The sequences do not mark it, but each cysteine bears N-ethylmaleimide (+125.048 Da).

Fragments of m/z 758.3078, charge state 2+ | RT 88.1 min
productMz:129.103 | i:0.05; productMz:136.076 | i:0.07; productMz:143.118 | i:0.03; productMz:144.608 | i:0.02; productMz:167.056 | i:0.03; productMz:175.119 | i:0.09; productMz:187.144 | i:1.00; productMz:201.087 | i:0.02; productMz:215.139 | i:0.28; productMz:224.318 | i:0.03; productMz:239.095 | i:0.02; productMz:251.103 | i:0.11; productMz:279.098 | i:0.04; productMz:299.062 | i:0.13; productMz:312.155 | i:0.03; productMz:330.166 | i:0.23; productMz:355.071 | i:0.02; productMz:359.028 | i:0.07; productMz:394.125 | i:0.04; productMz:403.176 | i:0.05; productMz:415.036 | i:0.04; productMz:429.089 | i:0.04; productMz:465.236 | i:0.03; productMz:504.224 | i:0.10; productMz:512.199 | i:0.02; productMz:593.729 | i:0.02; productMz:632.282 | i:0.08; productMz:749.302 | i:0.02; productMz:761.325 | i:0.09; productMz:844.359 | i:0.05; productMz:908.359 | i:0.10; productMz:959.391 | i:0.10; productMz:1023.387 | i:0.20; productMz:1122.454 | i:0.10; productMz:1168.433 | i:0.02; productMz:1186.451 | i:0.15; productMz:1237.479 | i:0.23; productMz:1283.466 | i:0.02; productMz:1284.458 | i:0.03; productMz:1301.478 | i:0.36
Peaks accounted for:
- y1, 175.119
- y2, 403.176
- y3, 504.224
- y4, 632.282
- y5, 761.325
- y6, 908.359
- y7, 1023.387
- y7++, 512.199
- y8, 1186.451
- y8++, 593.729
- y9, 1301.478
- b2, 215.139
- b3, 330.166
- y6-CH4SO, 844.359
- y7-CH4SO, 959.391
- y8-CH4SO, 1122.454
- y8-H2O, 1168.433
- y9-CH4SO, 1237.479
- y9-H2O, 1283.466
- y9-NH3, 1284.458
- b3-H2O, 312.155
- a2, 187.144
- precursor-H2O++, 749.302
- internal DY-CO, 251.103
- internal DY, 279.098
- internal DYD, 394.125
- immonium Y, 136.076
Suggested sequence: TLDYDM(+15.99)EQTCR
Certainty: almost certain
Other possibilities: nothing close
Mods: oxidation on M6
Molecular formula: C61H94N16O25S2
Monoisotopic mass: 1514.6017 Da
Bond coverage: 9 of 10
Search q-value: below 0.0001
From protein: Ubiquitin-protein ligase E3C (Dmel\CG3356, Q9W196)
Residues: 415-425
Stretches of unproven order: T1-L2

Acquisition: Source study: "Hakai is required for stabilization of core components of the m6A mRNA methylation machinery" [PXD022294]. The sample was obtained from Drosophila melanogaster. Sample details: strain: S2R+; material: cells; genotype: control knockdown (lacZ dsRNA). The proteins underwent trypsin digestion. Instrument and fragmentation method: Q Exactive Plus, HCD.